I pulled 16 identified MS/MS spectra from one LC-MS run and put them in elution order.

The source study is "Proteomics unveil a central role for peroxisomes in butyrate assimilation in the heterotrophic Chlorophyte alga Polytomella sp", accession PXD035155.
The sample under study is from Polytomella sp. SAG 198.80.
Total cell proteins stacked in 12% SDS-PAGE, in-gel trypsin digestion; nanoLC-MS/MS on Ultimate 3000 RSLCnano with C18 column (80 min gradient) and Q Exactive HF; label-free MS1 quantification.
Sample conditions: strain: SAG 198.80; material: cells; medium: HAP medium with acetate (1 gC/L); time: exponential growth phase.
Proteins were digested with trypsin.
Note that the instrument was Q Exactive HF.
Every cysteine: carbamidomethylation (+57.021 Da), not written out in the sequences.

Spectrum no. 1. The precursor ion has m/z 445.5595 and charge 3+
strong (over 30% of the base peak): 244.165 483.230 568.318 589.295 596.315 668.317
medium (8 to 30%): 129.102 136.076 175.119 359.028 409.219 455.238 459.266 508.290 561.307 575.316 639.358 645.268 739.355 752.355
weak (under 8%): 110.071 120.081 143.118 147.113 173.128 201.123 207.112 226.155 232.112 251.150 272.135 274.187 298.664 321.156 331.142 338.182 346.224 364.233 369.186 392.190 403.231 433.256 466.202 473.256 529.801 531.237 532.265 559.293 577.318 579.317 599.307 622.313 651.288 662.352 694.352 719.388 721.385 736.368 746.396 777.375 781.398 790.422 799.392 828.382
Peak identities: 175.119 [y(1) +R], 338.182 [y(2) +Y], 409.219 [y(3) +A], 508.290 [y(4) +V], 668.317 [y(5) +C], 739.355 [y(6) +A], 532.265 [y(9) 2+ +PNL], 272.135 [b(2) +RD], 369.186 [b(3) +P], 483.230 [b(4) +N], 596.315 [b(5) +L], 298.664 [b(5) 2+], 321.156 [y(2)-NH3], 392.190 [y(3)-NH3], 651.288 [y(5)-NH3], 466.202 [b(4)-NH3], 455.238 [a(4)], 568.318 [a(5)], 331.142 [internal-ACV], 136.076 [imm(Y)]
Likeliest peptide: RDPNLACVAYR
How sure: confident, 99%
Modified residues: only the fixed ones
Calculated monoisotopic mass: 1333.6561 Da
Explained intensity: 55%
Bond coverage: 9 of 10

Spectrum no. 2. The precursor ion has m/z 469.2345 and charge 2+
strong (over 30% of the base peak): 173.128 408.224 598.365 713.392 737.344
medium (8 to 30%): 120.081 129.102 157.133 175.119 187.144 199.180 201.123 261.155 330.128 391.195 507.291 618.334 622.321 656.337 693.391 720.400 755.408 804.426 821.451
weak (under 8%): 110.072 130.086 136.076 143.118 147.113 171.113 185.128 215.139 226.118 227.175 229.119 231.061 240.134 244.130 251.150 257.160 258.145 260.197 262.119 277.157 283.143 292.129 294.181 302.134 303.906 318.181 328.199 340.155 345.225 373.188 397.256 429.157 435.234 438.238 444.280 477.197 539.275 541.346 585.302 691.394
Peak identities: 147.113 [y(1) +K], 261.155 [y(2) +N], 408.224 [y(3) +F], 507.291 [y(4) +V], 622.321 [y(5) +D], 737.344 [y(6) +D], 201.123 [b(2) +SL], 129.102 [y(1)-H2O], 130.086 [y(1)-NH3], 244.130 [y(2)-NH3], 391.195 [y(3)-NH3], 173.128 [a(2)], 330.128 [internal-DDV], 477.197 [internal-DDVF], 120.081 [imm(F)]
Likeliest peptide: SLDDVFNK
How sure: confident, 99%
Modified residues: none
Calculated monoisotopic mass: 936.4553 Da
Explained intensity: 41%
Bond coverage: 6 of 7

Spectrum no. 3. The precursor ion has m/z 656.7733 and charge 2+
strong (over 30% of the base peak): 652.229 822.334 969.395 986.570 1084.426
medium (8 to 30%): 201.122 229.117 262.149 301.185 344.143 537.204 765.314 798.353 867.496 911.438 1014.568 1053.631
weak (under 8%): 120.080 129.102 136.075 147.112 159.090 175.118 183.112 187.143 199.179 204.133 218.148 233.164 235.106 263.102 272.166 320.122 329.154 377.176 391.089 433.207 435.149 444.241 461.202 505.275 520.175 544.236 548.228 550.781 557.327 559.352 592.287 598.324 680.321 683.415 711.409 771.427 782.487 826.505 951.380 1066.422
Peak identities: 175.118 [y(1) +R], 262.149 [y(2) +S], 377.176 [y(3) +D], 537.204 [y(4) +C], 652.229 [y(5) +D], 765.314 [y(6) +I], 822.334 [y(7) +G], 969.395 [y(8) +F], 1084.426 [y(9) +D], 229.117 [b(2) +DL], 344.143 [b(3) +D], 548.228 [b(5) +FG], 520.175 [y(4)-NH3], 1066.422 [y(9)-H2O], 201.122 [a(2)], 235.106 [internal-DF-CO], 263.102 [internal-DF], 320.122 [internal-DFG], 391.089 [internal-DCD], 433.207 [internal-LDFG], 120.080 [imm(F)]
Likeliest peptide: DLDFGIDCDSR
How sure: confident, 99%
Modified residues: only the fixed ones
Calculated monoisotopic mass: 1311.5401 Da
Explained intensity: 64%
Bond coverage: 9 of 10

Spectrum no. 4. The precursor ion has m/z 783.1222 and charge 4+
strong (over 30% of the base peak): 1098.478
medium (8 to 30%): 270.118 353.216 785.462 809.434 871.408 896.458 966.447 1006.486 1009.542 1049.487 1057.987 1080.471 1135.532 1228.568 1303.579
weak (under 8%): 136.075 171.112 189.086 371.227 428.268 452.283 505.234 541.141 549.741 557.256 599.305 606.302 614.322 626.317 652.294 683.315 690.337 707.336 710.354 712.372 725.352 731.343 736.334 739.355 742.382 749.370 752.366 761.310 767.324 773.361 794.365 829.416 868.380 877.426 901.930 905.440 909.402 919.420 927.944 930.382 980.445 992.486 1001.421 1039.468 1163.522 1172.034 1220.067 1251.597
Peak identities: 614.322 [y(5)], 742.382 [y(6) +Q], 905.440 [y(7) +Y], 1006.486 [y(8) +T], 1135.532 [y(9) +E], 871.408 [y(14) 2+], 927.944 [y(15) 2+ +I], 992.486 [y(16) 2+ +E], 1057.987 [y(17) 2+ +M], 1228.568 [y(20) 2+ +NNI], 189.086 [b(2) +ST], 725.352 [y(6)-NH3], 794.365 [y(13)-NH3 2+], 919.420 [y(15)-NH3 2+], 1049.487 [y(17)-NH3 2+], 1220.067 [y(20)-NH3 2+], 557.256 [b(6)-H2O], 136.075 [imm(Y)]
Likeliest peptide: STVDTAVNNIMEIHQNNIETYQQTTHK
How sure: probable, 90%
Modified residues: none
Calculated monoisotopic mass: 3128.4833 Da
Explained intensity: 30%
Bond coverage: 11 of 26

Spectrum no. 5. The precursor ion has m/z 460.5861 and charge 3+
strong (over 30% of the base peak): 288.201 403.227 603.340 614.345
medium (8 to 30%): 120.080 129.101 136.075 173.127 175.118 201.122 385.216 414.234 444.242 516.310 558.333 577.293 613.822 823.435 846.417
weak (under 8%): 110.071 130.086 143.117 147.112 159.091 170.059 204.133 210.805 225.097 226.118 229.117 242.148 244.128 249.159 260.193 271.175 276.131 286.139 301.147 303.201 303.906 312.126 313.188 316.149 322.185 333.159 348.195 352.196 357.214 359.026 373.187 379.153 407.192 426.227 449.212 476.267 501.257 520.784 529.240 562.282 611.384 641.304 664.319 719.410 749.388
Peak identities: 175.118 [y(1) +R], 288.201 [y(2) +I], 403.227 [y(3) +D], 516.310 [y(4) +L], 603.340 [y(5) +S], 201.122 [b(2) +SL], 444.242 [b(4) +KD], 614.345 [b(6) +LG], 271.175 [y(2)-NH3], 385.216 [y(3)-H2O], 426.227 [b(4)-H2O], 173.127 [a(2)], 229.117 [internal-DL], 244.128 [internal-KD], 286.139 [internal-DLG], 316.149 [internal-SLD], 414.234 [internal-KDLG], 136.075 [imm(Y)]
Likeliest peptide: SLKDLGYSLDIR
How sure: confident, 99%
Modified residues: none
Calculated monoisotopic mass: 1378.7456 Da
Explained intensity: 65%
Bond coverage: 8 of 11

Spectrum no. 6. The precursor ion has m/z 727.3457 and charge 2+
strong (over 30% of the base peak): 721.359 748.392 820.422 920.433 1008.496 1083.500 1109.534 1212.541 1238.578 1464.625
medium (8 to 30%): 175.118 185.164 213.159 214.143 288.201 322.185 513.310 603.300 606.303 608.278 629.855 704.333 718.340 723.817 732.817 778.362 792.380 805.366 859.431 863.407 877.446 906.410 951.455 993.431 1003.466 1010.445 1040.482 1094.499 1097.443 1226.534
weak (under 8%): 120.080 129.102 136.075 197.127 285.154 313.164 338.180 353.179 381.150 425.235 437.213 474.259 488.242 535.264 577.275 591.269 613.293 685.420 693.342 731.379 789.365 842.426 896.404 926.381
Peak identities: 175.118 [y(1) +R], 535.264 [y(5)], 606.303 [y(6) +A], 792.380 [y(7) +W], 863.407 [y(8) +A], 920.433 [y(9) +G], 1083.500 [y(10) +Y], 1212.541 [y(11) +E], 591.269 [b(5)], 353.179 [b(3)-H2O], 718.340 [precursor-H2O 2+], 136.075 [imm(Y)]
Likeliest peptide: QIEYGAWAMAASR
How sure: confident, 99%
Modified residues: none
Calculated monoisotopic mass: 1452.6820 Da
Explained intensity: 27%
Bond coverage: 8 of 12

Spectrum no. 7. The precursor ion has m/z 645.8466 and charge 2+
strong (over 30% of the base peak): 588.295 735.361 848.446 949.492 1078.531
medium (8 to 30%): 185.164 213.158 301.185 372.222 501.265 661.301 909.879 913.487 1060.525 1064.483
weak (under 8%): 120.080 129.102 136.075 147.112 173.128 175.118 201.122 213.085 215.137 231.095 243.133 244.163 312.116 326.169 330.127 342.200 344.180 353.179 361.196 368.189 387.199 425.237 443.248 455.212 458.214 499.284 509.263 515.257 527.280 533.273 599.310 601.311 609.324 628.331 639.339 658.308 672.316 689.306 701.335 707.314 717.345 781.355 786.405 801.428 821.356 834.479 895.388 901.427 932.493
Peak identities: 147.112 [y(1) +K], 244.163 [y(2) +P], 301.185 [y(3) +G], 372.222 [y(4) +A], 501.265 [y(5) +E], 588.295 [y(6) +S], 735.361 [y(7) +F], 368.189 [y(7) 2+], 848.446 [y(8) +L], 949.492 [y(9) +T], 1078.531 [y(10) +E], 213.158 [b(2) +VL], 342.200 [b(3) +E], 443.248 [b(4) +T], 129.102 [y(1)-H2O], 717.345 [y(7)-H2O], 1060.525 [y(10)-H2O], 425.237 [b(4)-H2O], 185.164 [a(2)], 213.085 [internal-ET-H2O], 215.137 [internal-TL], 231.095 [internal-ET], 243.133 [internal-LE], 326.169 [internal-LET-H2O], 344.180 [internal-LET], 120.080 [imm(F)]
Likeliest peptide: VLETLFSEAGPK
How sure: confident, 99%
Modified residues: none
Calculated monoisotopic mass: 1289.6867 Da
Explained intensity: 73%
Bond coverage: 10 of 11

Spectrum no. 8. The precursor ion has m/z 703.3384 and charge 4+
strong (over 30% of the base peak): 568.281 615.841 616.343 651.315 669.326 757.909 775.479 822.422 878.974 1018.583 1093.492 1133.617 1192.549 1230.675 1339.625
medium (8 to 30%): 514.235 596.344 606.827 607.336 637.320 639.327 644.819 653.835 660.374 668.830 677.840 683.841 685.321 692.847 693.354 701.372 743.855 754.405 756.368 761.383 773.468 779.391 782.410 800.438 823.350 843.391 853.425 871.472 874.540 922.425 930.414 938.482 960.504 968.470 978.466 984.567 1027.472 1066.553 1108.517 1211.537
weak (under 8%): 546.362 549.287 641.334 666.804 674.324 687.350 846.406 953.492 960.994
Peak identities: 978.466 [y(9)], 1093.492 [y(10) +D], 1192.549 [y(11) +V], 1339.625 [y(12) +F], 743.855 [y(13) 2+ +F], 568.281 [b(6)], 669.326 [b(7) +T], 782.410 [b(8) +L], 968.470 [b(10) +AD], 651.315 [b(7)-H2O], 641.334 [a(7)]
Likeliest peptide: RGPAADTLADDQLFFVDTSADKEEAK
How sure: probable, 90%
Modified residues: none
Calculated monoisotopic mass: 2809.3406 Da
Explained intensity: 26%
Bond coverage: 9 of 25

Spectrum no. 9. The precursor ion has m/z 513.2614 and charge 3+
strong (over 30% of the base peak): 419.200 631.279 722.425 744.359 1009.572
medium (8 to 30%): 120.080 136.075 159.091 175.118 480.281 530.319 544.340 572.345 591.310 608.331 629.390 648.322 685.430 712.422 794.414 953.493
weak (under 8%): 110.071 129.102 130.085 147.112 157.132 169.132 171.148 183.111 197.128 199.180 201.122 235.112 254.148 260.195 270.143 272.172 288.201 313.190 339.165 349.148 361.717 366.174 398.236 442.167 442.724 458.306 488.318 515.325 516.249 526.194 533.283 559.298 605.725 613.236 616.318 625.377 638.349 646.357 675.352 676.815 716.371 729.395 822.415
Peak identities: 147.112 [y(1) +K], 260.195 [y(2) +I], 480.281 [y(4) +GY], 608.331 [y(5) +Q], 794.414 [y(6) +W], 419.200 [b(3) +RFD], 516.249 [b(4) +P], 631.279 [b(5) +D], 744.359 [b(6) +L], 129.102 [y(1)-H2O], 130.085 [y(1)-NH3], 591.310 [y(5)-NH3], 716.371 [a(6)], 349.148 [internal-QGY], 120.080 [imm(F)], 136.075 [imm(Y)], 159.091 [imm(W)]
Likeliest peptide: RFDPDLWQGYIK
How sure: confident, 99%
Modified residues: none
Calculated monoisotopic mass: 1536.7725 Da
Explained intensity: 46%
Bond coverage: 8 of 11

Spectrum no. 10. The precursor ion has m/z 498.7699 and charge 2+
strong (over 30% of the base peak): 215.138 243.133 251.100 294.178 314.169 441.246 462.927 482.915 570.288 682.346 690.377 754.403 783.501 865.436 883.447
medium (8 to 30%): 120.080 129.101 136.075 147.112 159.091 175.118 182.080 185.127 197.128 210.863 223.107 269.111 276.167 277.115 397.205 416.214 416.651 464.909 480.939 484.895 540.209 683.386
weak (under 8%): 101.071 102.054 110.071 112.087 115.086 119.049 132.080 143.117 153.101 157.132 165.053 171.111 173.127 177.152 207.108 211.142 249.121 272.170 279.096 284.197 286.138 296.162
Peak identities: 147.112 [y(1) +K], 294.178 [y(2) +F], 441.246 [y(3) +F], 570.288 [y(4) +E], 754.403 [y(6) +AL], 883.447 [y(7) +E], 243.133 [b(2) +LE], 314.169 [b(3) +A], 129.101 [y(1)-H2O], 276.167 [y(2)-H2O], 865.436 [y(7)-H2O], 296.162 [b(3)-H2O], 215.138 [a(2)], 157.132 [internal-AL-CO], 185.127 [internal-AL], 249.121 [internal-EF-CO], 277.115 [internal-EF], 102.054 [imm(E)], 120.080 [imm(F)]
Likeliest peptide: LEALEFFK
How sure: confident, 99%
Modified residues: none
Calculated monoisotopic mass: 995.5328 Da
Explained intensity: 49%
Bond coverage: 7 of 7

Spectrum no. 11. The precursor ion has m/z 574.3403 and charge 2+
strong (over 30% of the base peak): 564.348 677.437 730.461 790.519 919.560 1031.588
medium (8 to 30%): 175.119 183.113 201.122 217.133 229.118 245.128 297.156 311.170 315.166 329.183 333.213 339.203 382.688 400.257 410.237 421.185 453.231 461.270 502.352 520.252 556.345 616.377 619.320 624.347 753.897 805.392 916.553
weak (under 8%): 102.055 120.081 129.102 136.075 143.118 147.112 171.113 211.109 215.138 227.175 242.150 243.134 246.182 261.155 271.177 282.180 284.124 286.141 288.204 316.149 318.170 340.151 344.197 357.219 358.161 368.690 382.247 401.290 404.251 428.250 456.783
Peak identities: 175.119 [y(1) +R], 288.204 [y(2) +L], 401.290 [y(3) +L], 564.348 [y(4) +Y], 677.437 [y(5) +I], 790.519 [y(6) +L], 919.560 [y(7) +E], 229.118 [b(2) +EV], 358.161 [b(3) +E], 271.177 [y(2)-NH3], 211.109 [b(2)-H2O], 340.151 [b(3)-H2O], 453.231 [b(4)-H2O], 102.055 [a(1)], 201.122 [a(2)], 215.138 [internal-EL-CO], 227.175 [internal-LI], 243.134 [internal-EL], 136.075 [imm(Y)]
Likeliest peptide: EVELIYLLR
How sure: confident, 99%
Modified residues: none
Calculated monoisotopic mass: 1146.6649 Da
Explained intensity: 44%
Bond coverage: 7 of 8

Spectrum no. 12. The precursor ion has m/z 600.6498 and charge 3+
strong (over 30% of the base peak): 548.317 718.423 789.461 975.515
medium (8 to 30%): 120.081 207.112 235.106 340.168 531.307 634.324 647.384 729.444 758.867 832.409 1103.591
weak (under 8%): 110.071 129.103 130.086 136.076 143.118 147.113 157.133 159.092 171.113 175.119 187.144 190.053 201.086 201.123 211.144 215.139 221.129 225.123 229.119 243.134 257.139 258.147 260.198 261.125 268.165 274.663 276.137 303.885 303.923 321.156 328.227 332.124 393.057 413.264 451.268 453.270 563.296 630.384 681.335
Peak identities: 175.119 [y(1) +R], 451.268 [y(3) +LY], 548.317 [y(4) +P], 274.663 [y(4) 2+], 647.384 [y(5) +V], 718.423 [y(6) +A], 789.461 [y(7) +A], 235.106 [b(2) +AY], 321.156 [y(2)-NH3], 207.112 [a(2)], 143.118 [internal-AV-CO], 171.113 [internal-AV], 201.123 [internal-LD-CO], 211.144 [internal-PL], 229.119 [internal-LD], 268.165 [internal-AVP], 120.081 [imm(F)], 136.076 [imm(Y)]
Likeliest peptide: AYLDSFSNLAAVPLYR
How sure: probable, 90%
Modified residues: none
Calculated monoisotopic mass: 1798.9254 Da
Explained intensity: 61%
Bond coverage: 7 of 15

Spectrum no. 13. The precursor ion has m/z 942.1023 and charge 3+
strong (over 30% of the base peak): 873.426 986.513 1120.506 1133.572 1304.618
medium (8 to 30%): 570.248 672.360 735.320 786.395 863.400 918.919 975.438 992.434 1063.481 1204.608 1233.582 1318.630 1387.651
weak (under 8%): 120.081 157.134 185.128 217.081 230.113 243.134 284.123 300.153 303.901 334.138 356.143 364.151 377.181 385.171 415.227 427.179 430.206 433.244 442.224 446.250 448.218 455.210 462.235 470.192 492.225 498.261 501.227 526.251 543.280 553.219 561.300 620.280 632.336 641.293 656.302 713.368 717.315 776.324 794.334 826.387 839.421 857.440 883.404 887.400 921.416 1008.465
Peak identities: 446.250 [y(4)], 672.360 [y(6) +PE], 786.395 [y(7) +N], 873.426 [y(8) +S], 986.513 [y(9) +L], 1133.572 [y(10) +F], 1204.608 [y(11) +A], 1304.618 [y(24) 2+], 217.081 [b(2) +SE], 364.151 [b(3) +F], 794.334 [b(7)], 776.324 [b(7)-H2O], 300.153 [internal-EVA], 334.138 [internal-FEG], 356.143 [internal-PEE], 385.171 [internal-APSE], 442.224 [internal-LEQA], 455.210 [internal-PEEV], 462.235 [internal-FLSN], 526.251 [internal-PEEVA], 570.248 [internal-PSEANA], 120.081 [imm(F)]
Likeliest peptide: SEFEGMLEQAPSEANAFLSNPEEVAK
How sure: probable, 90%
Modified residues: none
Calculated monoisotopic mass: 2823.2909 Da
Explained intensity: 45%
Bond coverage: 10 of 25
Looks chimeric with: ALFTQALELADQAM(+15.99)AIGAEKDQEESK, 3+, precursor 941.79. Ions: 185.128 [b(2)], 433.244 [b(4)], 492.225 [y(4)], 561.300 [b(5)], 632.336 [b(6)], 863.400 [y(7)], 1063.481 [y(9)], 1120.506 [y(10)], 1233.582 [y(11)]

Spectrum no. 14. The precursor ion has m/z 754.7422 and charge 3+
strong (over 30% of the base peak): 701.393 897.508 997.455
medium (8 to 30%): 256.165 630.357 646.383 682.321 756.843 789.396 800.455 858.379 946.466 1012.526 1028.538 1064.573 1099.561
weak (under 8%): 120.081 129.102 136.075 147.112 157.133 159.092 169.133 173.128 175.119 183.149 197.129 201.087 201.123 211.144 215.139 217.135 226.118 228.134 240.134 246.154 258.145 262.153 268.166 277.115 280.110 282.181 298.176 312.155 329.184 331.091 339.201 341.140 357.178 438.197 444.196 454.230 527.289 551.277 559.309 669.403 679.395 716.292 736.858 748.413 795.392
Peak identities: 175.119 [y(1) +R], 246.154 [y(2) +A], 559.309 [y(5) +EAL], 630.357 [y(6) +A], 701.393 [y(7) +A], 800.455 [y(8) +V], 897.508 [y(9) +P], 1012.526 [y(10) +D], 1099.561 [y(11) +S], 256.165 [b(3) +AAL], 789.396 [b(8)-NH3], 169.133 [internal-PV-CO], 173.128 [internal-LS-CO], 183.149 [internal-LP-CO], 197.129 [internal-PV], 201.087 [internal-AE], 201.123 [internal-LS], 211.144 [internal-LP], 268.166 [internal-PVA], 312.155 [internal-DPV], 339.201 [internal-PVAA], 341.140 [internal-PNE], 438.197 [internal-PPNE], 551.277 [internal-PPNEL], 682.321 [internal-PPNELM]
Likeliest peptide: AALLPPNELMLSDPVAAEALAR
How sure: probable, 90%
Modified residues: none
Calculated monoisotopic mass: 2261.2090 Da
Explained intensity: 56%
Bond coverage: 10 of 21

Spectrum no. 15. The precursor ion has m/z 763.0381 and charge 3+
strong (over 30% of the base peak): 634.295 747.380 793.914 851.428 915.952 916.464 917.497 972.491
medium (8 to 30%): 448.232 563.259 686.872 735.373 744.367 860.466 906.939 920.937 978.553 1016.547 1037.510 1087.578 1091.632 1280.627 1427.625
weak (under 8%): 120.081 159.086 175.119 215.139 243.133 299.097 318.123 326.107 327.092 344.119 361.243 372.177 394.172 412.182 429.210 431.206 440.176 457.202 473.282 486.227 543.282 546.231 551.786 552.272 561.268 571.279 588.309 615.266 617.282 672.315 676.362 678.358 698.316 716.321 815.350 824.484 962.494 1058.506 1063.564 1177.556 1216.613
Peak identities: 175.119 [y(1) +R], 448.232 [y(3) +LC], 563.259 [y(4) +D], 634.295 [y(5) +A], 747.380 [y(6) +L], 860.466 [y(7) +L], 1016.547 [y(9) +VG], 1087.578 [y(10) +A], 686.872 [y(12) 2+ +RE], 793.914 [y(14) 2+ +VD], 851.428 [y(15) 2+ +D], 915.952 [y(16) 2+ +E], 972.491 [y(17) 2+ +I], 344.119 [b(4)], 457.202 [b(5) +I], 1427.625 [b(14)], 318.123 [y(2)-NH3], 431.206 [y(3)-NH3], 546.231 [y(4)-NH3], 678.358 [y(12)-NH3 2+], 735.373 [y(13)-H2O 2+], 906.939 [y(16)-H2O 2+], 326.107 [b(4)-H2O], 327.092 [b(4)-NH3], 440.176 [b(5)-NH3], 429.210 [a(5)], 215.139 [internal-IE-CO], 243.133 [internal-IE], 486.227 [internal-DVDR]
Likeliest peptide: GDGNIEDVDREAVGLLADLCR
How sure: confident, 99%
Modified residues: only the fixed ones
Calculated monoisotopic mass: 2286.0910 Da
Explained intensity: 60%
Bond coverage: 13 of 20

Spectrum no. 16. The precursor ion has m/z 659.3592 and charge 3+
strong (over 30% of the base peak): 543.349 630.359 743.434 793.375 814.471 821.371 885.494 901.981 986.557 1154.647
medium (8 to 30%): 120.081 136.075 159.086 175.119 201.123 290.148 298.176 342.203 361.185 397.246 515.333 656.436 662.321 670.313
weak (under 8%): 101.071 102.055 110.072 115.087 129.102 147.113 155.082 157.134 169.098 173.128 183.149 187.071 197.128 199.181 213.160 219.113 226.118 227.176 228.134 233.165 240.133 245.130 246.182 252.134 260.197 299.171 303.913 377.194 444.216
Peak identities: 175.119 [y(1) +R], 515.333 [y(4) +QIV], 630.359 [y(5) +D], 743.434 [y(6) +L], 814.471 [y(7) +A], 885.494 [y(8) +A], 986.557 [y(9) +T], 1154.647 [y(11) +PA], 290.148 [b(3) +AAF], 361.185 [b(4) +A], 115.087 [a(2)], 169.098 [internal-AP], 213.160 [internal-IV], 219.113 [internal-AF], 240.133 [internal-APA], 101.071 [imm(Q)], 120.081 [imm(F)]
Likeliest peptide: AAFAFAATAPATAALDQIVR
How sure: probable, 90%
Modified residues: none
Calculated monoisotopic mass: 1975.0527 Da
Explained intensity: 55%
Bond coverage: 10 of 19